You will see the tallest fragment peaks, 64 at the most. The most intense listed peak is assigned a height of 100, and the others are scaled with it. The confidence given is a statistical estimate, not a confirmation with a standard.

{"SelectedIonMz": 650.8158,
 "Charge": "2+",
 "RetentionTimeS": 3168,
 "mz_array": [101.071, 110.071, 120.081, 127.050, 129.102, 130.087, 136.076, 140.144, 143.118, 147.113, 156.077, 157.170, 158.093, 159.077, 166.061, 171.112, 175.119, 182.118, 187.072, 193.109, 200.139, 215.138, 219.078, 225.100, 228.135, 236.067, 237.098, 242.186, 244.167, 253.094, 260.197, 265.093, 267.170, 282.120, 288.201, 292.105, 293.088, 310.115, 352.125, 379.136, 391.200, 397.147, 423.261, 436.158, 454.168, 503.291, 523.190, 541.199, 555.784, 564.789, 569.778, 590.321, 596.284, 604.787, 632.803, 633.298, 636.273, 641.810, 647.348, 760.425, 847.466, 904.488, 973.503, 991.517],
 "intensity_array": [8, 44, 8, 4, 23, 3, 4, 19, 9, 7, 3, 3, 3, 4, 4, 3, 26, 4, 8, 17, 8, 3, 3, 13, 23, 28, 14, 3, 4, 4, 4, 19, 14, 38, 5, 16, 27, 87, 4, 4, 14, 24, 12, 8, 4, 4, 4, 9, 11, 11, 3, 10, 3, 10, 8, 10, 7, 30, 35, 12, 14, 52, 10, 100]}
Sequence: [Carbamidomethyl]-DHSGSLGSSQLR (prob. 0.70); or DH[Carbamidomethyl]SGSLGSSQLR (prob. 0.10); or D[Carbamidomethyl]HSGSLGSSQLR (prob. 0.05)
Source protein: Calpain small subunit 2 (CAPNS2, Q96L46)
Residues: 164-175
Taxon: Homo sapiens
Assignments (best match): y1 at 175.12; y2 at 288.20; y4 at 503.29; y5 at 590.32; y6 at 647.35; y7 at 760.43; y8 at 847.47; y9 at 904.49; y10 at 991.52; y11++ at 564.79; b2 at 310.12; b3 at 397.15; b4 at 454.17; b5 at 541.20; y1-NH3 at 158.09; y10-H2O at 973.50; y11-H2O++ at 555.78; b2-H2O at 292.11; b3-H2O at 379.14; b4-H2O at 436.16; b5-H2O at 523.19; b6-H2O at 636.27; a2 at 282.12; p-H2O++ at 641.81; LG-CO internal at 143.12; LG internal at 171.11; HS internal at 225.10; imm(Q) at 101.07; imm(H) at 110.07

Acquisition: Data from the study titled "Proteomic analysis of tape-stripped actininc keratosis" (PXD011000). Derived from Homo sapiens. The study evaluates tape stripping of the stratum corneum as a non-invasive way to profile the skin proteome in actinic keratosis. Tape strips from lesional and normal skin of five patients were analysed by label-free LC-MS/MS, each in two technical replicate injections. The sample: material: skin stratum corneum (tape strip); clinical group: normal skin. Proteolysis: trypsin. The peptide ions were fragmented by HCD; the mass spectrometer was Q Exactive.